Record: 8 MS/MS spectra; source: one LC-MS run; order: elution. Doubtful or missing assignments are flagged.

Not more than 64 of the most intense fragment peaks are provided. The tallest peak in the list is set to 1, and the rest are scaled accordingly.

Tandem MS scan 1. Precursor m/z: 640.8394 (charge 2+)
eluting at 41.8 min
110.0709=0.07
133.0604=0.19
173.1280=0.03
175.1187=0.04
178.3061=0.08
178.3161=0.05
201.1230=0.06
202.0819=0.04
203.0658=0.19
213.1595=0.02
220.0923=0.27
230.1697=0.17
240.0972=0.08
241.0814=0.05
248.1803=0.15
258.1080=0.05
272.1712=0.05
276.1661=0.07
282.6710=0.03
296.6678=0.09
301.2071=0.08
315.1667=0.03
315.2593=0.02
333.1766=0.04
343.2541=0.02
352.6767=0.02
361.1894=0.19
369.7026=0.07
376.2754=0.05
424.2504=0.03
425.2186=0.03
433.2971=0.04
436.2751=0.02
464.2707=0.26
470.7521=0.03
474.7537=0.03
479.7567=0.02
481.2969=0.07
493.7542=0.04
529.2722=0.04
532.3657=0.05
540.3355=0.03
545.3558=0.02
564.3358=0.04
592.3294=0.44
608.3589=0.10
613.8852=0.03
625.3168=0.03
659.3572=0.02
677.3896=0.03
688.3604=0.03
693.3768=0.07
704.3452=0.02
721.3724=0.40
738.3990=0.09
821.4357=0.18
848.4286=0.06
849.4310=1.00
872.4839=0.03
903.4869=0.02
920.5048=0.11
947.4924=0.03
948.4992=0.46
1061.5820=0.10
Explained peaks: 133.0604 [y1+], 173.1280 [internal LS-CO], 201.1230 [internal LS], 202.0819 [y2-H2O+], 203.0658 [y2-NH3+], 213.1595 [internal VL], 220.0923 [y2+], 230.1697 [intact tag], 240.0972 [internal QE-H2O], 258.1080 [internal QE], 301.2071 [b1+], 315.1667 [y3-H2O+], 333.1766 [y3+], 436.2751 [a2+], 464.2707 [b2+], 564.3358 [a3+], 592.3294 [b3+], 693.3768 [a4+], 704.3452 [b4-NH3+], 721.3724 [b4+], 821.4357 [a5+], 849.4310 [b5+], 920.5048 [a6+], 948.4992 [b6+], 1061.5820 [b7+]
Best hit: [TMT6plex]-AYQEQVLSN
Chance of being right: 0.99
PTMs: a TMT 6/10/11-plex tag on the N-terminus | Formula: C53[13C]4H90N13[15N]O19 | Order not fixed by the main ion series: none

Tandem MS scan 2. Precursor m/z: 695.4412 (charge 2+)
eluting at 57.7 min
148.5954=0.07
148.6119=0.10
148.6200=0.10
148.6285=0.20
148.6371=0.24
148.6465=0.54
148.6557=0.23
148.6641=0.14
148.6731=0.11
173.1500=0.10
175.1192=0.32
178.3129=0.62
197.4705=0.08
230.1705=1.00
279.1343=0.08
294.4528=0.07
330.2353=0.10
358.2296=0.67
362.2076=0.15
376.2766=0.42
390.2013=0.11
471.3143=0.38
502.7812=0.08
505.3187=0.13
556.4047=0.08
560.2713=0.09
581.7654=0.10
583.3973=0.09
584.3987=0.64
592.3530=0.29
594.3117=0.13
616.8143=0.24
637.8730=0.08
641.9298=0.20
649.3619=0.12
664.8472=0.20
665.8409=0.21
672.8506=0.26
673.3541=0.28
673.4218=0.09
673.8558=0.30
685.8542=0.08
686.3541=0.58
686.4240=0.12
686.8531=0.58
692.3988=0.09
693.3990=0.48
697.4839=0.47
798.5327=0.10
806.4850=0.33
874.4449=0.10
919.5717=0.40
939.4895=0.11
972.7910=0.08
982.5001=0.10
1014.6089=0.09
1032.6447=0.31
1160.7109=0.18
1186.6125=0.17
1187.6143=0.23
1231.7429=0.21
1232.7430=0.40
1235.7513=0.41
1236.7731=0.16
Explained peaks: 230.1705 [intact tag], 330.2353 [a1+], 358.2296 [b1+], 376.2766 [y1+], 471.3143 [b2+], 505.3187 [y2+], 556.4047 [a3+], 584.3987 [b3+], 592.3530 [y3+], 693.3990 [y4+], 697.4839 [b4+], 798.5327 [b5+], 806.4850 [y5+], 919.5717 [y6+], 1014.6089 [b7+], 1032.6447 [y7+]
Best hit: [TMT6plex]-QLLITSEK[TMT6plex]
Chance of being right: 0.99
PTMs: a TMT 6/10/11-plex tag on the N-terminus and a TMT 6/10/11-plex tag on K8 | Formula: C57[13C]8H114N12[15N]2O18 | Order not fixed by the main ion series: none

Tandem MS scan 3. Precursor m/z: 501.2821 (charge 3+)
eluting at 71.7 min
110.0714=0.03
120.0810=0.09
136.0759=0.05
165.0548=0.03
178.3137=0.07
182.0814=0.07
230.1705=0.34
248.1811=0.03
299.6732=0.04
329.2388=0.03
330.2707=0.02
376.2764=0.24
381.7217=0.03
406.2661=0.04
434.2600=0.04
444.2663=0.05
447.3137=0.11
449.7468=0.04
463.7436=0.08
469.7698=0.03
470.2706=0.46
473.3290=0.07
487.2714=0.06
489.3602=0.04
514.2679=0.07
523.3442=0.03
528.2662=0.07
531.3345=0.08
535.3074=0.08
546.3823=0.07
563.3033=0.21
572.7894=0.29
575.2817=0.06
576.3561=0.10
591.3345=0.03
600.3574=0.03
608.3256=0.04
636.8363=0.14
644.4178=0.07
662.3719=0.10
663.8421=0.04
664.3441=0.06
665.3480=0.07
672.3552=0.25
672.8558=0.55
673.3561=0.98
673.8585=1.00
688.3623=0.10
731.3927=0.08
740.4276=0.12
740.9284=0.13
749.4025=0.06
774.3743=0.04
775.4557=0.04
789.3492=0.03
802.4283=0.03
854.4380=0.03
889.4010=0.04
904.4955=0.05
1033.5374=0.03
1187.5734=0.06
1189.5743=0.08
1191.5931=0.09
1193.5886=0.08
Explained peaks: 120.0810 [imm. F], 230.1705 [intact tag], 376.2764 [y1+], 406.2661 [a2+], 434.2600 [b2+], 447.3137 [y2+], 470.2706 [y6++], 535.3074 [a3+], 563.3033 [b3+], 576.3561 [y3+], 608.3256 [y8++], 662.3719 [b4+], 775.4557 [b5+]
Best hit: [TMT6plex]-GFEVIEEAK[TMT6plex], carrying a sodium ion in place of a proton (+21.982 Da) at an undetermined site
Chance of being right: 0.90

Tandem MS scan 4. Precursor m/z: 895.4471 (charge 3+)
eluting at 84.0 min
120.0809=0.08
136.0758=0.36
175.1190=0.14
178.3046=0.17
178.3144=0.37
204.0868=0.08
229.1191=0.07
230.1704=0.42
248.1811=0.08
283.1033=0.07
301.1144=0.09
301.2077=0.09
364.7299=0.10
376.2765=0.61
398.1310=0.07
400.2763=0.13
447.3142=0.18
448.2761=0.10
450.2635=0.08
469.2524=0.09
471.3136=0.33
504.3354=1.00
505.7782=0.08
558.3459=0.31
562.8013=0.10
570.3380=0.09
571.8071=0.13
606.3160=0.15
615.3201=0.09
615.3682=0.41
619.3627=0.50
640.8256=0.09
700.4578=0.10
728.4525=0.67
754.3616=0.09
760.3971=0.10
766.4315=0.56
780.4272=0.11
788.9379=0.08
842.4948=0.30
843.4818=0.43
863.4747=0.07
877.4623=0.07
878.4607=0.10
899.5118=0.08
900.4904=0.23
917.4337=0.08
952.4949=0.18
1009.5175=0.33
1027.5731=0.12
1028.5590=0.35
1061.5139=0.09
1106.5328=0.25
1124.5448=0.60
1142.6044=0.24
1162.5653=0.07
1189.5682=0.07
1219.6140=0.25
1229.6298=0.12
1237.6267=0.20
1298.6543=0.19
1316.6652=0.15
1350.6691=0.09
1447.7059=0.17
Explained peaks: 120.0809 [imm. F], 229.1191 [internal LN[Deamidated]], 230.1704 [intact tag], 301.1144 [internal N[Deamidated]GQ], 376.2765 [y1+], 400.2763 [b2+], 447.3142 [y2+], 471.3136 [b3+], 504.3354 [y3+], 558.3459 [b4+], 615.3682 [b5+], 619.3627 [y4+], 700.4578 [a6+], 728.4525 [b6+], 766.4315 [y5+], 843.4818 [b7+], 877.4623 [y6-H2O+], 952.4949 [y7+], 1009.5175 [y8+], 1028.5590 [b9+], 1106.5328 [y9-H2O+], 1124.5448 [y9+], 1142.6044 [b10+], 1219.6140 [y10-H2O+], 1229.6298 [b11+], 1237.6267 [y10+], 1298.6543 [b12-H2O+], 1316.6652 [b12+], 1350.6691 [y11-H2O+], 1447.7059 [b13+]
Best hit: [TMT6plex]-GLASGLN[Deamidated]GQNSSMIDGGEFDGAK[TMT6plex]
Chance of being right: 0.60
Other contenders: [TMT6plex]-GLASGLNGQN[Deamidated]SSMIDGGEFDGAK[TMT6plex] - 0.35
These differ only in where the modification sits.

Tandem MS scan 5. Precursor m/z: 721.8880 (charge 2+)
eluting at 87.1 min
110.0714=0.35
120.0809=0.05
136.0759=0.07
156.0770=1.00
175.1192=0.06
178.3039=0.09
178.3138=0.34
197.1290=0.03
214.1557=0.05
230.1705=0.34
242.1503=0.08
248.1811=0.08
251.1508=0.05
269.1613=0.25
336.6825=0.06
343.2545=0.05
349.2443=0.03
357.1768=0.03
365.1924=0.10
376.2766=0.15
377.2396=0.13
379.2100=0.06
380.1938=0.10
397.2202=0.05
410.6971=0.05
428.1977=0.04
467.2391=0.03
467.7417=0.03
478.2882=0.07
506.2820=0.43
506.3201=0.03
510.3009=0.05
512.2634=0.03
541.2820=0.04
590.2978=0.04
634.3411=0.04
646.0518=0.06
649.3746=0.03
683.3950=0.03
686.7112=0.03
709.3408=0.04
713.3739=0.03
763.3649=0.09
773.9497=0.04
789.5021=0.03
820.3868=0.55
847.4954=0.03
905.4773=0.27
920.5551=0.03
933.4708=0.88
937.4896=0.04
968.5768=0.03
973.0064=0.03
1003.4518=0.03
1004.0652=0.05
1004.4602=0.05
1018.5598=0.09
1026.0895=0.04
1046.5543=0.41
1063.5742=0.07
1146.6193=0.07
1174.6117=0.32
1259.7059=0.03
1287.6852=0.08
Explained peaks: 110.0714 [imm. H], 120.0809 [imm. F], 156.0770 [y1+], 214.1557 [internal IQ-CO], 230.1705 [intact tag], 242.1503 [internal IQ], 251.1508 [y2-H2O+], 269.1613 [y2+], 349.2443 [a1+], 377.2396 [b1+], 379.2100 [y3-H2O+], 380.1938 [y3-NH3+], 397.2202 [y3+], 428.1977 [internal PC[Carbamidomethyl]GL], 478.2882 [a2+], 506.2820 [b2+], 510.3009 [y4+], 541.2820 [internal PC[Carbamidomethyl]GLI], 713.3739 [prec-NH3++], 763.3649 [b4+], 820.3868 [b5+], 905.4773 [a6+], 933.4708 [b6+], 937.4896 [y8+], 1018.5598 [a7+], 1046.5543 [b7+], 1146.6193 [a8+], 1174.6117 [b8+]
Best hit: [TMT6plex]-FEPC[Carbamidomethyl]GLIQLH
Chance of being right: 0.99
PTMs: a TMT 6/10/11-plex tag on the N-terminus and carbamidomethylation on C4 | Formula: C63[13C]4H104N15[15N]O17S | Order not fixed by the main ion series: P3-C4

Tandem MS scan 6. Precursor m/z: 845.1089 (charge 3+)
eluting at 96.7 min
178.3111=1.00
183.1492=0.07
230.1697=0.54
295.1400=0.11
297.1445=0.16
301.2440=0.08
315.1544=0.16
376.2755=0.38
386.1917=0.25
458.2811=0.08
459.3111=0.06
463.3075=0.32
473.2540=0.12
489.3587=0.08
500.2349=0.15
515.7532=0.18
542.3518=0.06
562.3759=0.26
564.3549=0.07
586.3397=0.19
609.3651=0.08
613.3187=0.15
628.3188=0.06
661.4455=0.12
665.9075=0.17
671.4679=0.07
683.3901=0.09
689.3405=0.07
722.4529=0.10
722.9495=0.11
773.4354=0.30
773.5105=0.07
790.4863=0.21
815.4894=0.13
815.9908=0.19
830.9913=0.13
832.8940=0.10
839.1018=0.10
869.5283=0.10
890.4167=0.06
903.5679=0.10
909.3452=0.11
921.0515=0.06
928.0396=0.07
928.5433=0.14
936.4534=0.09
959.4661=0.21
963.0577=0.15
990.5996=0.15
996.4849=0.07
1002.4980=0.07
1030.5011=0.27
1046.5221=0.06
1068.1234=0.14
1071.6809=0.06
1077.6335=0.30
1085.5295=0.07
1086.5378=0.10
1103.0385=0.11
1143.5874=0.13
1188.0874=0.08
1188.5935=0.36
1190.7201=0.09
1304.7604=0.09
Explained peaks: 230.1697 [intact tag], 301.2440 [a1+], 376.2755 [y1+], 463.3075 [y2+], 542.3518 [b3+], 564.3549 [y3+], 689.3405 [y10++], 832.8940 [y13++], 839.1018 [prec-H2O+++], 869.5283 [b6+], 996.4849 [y16++], 1103.0385 [y18++]
Best hit: [TMT6plex]-VNVIVDASEAEEFSEVTSK[TMT6plex] and a sodium ion in place of a proton (+21.982 Da), position not fixed by the fragments
Chance of being right: 0.40
Other contenders: anything else - 0.60

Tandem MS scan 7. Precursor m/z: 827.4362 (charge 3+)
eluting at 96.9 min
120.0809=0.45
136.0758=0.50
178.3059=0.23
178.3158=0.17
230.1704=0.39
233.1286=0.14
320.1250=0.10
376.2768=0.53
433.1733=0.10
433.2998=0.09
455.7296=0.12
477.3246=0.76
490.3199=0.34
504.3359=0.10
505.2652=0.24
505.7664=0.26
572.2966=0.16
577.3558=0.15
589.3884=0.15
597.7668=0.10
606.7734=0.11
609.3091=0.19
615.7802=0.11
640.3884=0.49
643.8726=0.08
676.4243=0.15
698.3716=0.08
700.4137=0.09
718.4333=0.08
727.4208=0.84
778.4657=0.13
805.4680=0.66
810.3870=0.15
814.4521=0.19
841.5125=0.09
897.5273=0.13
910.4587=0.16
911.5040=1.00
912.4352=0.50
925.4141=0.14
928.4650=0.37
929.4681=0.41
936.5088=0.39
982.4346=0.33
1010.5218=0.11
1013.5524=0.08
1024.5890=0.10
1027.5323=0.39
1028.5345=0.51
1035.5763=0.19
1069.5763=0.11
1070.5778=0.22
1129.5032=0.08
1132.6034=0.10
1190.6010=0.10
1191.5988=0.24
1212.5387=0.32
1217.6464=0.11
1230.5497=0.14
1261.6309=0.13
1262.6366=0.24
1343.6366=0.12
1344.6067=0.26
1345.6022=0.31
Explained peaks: 120.0809 [imm. F], 136.0758 [imm. Y], 230.1704 [intact tag], 320.1250 [internal N[Deamidated]GF], 376.2768 [y1+], 477.3246 [y2+], 609.3091 [b3+], 640.3884 [y3+], 727.4208 [y4+], 810.3870 [b5+], 814.4521 [y5+], 911.5040 [y6+], 925.4141 [b6+], 936.5088 [y15++], 982.4346 [b7+], 1024.5890 [y7+], 1129.5032 [b8+], 1212.5387 [b9-H2O+], 1230.5497 [b9+], 1343.6366 [b10+]
Best hit: [TMT6plex]-YTDSNN[Deamidated]GFTLLIPSSYTK[TMT6plex]
Chance of being right: 0.98
PTMs: a TMT 6/10/11-plex tag on the N-terminus, deamidation on N6 and a TMT 6/10/11-plex tag on K18 | Formula: C107[13C]8H176N22[15N]2O36 | Order not fixed by the main ion series: Y1-D3, S4-N5

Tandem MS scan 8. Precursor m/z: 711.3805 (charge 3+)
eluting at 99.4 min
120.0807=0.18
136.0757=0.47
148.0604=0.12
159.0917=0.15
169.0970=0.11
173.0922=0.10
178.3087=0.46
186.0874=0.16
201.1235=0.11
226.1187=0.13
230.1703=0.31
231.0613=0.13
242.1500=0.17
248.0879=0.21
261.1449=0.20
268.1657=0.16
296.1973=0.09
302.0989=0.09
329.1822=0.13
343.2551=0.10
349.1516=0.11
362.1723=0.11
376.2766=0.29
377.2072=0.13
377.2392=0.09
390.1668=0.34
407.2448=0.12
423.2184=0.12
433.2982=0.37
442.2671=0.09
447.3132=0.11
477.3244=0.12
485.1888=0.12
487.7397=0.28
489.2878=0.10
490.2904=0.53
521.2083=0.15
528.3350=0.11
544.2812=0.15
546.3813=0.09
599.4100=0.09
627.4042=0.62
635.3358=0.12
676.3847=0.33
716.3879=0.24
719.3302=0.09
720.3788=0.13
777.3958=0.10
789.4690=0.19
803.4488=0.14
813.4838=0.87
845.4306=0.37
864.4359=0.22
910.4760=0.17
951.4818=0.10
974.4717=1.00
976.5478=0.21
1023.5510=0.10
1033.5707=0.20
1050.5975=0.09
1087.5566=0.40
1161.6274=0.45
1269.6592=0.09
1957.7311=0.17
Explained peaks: 230.1703 [intact tag], 231.0613 [y2-NH3+], 248.0879 [y2+], 302.0989 [y3-NH3+], 329.1822 [internal SLQ], 377.2072 [b1+], 442.2671 [internal LSLQ], 485.1888 [internal PEEE], 490.2904 [b2+], 716.3879 [b4+], 845.4306 [b5+], 910.4760 [b6-CH4SO+], 974.4717 [b6+], 1087.5566 [b7+], 1269.6592 [b9-H2O+]
Best hit: [TMT6plex]-M[Oxidation]IPEEELLSLQLATAND
Chance of being right: 0.60
Other contenders: [TMT6plex]-M[Oxidation]IPEEELLLSQLATAND - 0.15; anything else - 0.25
Two adjacent residues could be the other way round.

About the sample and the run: Derived from Arabidopsis thaliana. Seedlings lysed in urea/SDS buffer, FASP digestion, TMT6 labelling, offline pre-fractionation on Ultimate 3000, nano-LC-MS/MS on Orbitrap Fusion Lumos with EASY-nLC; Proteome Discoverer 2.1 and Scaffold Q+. Digestion: trypsin. These are HCD spectra acquired on Orbitrap Fusion Lumos.